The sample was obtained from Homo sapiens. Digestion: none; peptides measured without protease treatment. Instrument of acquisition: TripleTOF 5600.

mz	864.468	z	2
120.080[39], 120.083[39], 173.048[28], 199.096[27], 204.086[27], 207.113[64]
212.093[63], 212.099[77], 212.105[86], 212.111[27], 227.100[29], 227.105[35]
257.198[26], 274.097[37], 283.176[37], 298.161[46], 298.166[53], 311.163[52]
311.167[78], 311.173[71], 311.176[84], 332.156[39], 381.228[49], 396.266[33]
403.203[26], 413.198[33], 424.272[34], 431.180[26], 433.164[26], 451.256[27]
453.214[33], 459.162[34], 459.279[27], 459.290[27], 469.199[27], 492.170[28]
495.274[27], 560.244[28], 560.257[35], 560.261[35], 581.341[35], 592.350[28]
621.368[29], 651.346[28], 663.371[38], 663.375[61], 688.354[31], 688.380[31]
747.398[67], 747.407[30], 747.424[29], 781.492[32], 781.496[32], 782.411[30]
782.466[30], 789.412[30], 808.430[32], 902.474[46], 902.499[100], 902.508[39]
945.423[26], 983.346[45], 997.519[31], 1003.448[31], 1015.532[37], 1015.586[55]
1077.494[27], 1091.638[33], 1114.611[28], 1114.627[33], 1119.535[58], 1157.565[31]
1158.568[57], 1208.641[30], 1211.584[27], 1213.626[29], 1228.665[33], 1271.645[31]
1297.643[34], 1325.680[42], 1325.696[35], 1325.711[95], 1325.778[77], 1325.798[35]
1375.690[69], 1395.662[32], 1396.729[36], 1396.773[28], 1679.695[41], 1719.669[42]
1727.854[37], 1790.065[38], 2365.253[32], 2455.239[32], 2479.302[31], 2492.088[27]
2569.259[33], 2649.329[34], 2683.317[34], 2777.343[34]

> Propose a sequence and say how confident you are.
{"SFPAPNVILTKPEVSE": "99%"}

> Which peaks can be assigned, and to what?
Imm-F: 120.08
a2: 207.11
b3: 332.16
b4: 403.20
y5: 560.26
y12^2: 663.37
y6: 688.35
y14^2: 747.41
b14^2: 747.42
b15-NH3^2: 782.41
y7: 789.41
b8-H2O: 808.43
y8: 902.47
y9: 1015.59
y10: 1114.63
y11: 1228.67
y12: 1325.71
y13: 1396.77